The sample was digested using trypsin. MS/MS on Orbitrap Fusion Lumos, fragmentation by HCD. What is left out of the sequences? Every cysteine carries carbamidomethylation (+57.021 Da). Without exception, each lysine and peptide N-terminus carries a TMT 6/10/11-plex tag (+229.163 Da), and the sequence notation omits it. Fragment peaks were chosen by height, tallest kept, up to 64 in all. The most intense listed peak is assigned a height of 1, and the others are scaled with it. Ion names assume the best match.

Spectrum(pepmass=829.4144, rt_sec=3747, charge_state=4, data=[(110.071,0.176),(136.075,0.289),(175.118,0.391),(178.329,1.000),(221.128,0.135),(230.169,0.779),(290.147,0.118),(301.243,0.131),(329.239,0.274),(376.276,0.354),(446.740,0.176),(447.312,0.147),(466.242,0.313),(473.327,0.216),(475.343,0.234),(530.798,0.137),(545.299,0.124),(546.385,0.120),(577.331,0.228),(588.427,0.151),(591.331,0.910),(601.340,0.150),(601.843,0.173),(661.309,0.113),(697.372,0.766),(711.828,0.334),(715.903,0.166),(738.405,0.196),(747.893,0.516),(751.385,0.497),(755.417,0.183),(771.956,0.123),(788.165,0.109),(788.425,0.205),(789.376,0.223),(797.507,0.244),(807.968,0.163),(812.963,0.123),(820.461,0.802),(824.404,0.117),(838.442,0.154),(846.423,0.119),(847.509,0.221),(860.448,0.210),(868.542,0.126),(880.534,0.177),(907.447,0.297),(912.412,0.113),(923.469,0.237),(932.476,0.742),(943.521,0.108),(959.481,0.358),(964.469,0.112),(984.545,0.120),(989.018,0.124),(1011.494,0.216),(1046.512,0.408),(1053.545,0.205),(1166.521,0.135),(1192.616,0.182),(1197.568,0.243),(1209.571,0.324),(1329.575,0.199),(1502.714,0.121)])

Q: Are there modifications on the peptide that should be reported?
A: No, there is none to report.

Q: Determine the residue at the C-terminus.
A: Arginine, symbol R.

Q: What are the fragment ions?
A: {"136.075": "imm. Y", "175.118": "y1", "230.169": "cleaved tag", "290.147": "y2", "591.331": "b6(2+)", "661.309": "y5", "697.372": "b8(2+)", "747.893": "b9(2+)", "789.376": "y6", "824.404": "b5", "860.448": "b11(2+)", "923.469": "b13-18(2+)", "932.476": "b13(2+)", "959.481": "y8", "989.018": "b14(2+)", "1046.512": "y9", "1053.545": "b15(2+)", "1209.571": "y10"}

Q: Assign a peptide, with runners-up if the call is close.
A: SQSEYKPDTPQSGLEYSGIQELEDR
Reliability: firm
Apparently also in the isolation window: VYWNDGLDQYR/2 at m/z 829.41, with y3 466.242, b5 907.447, b6 964.469, y9 1166.521, y10 1329.575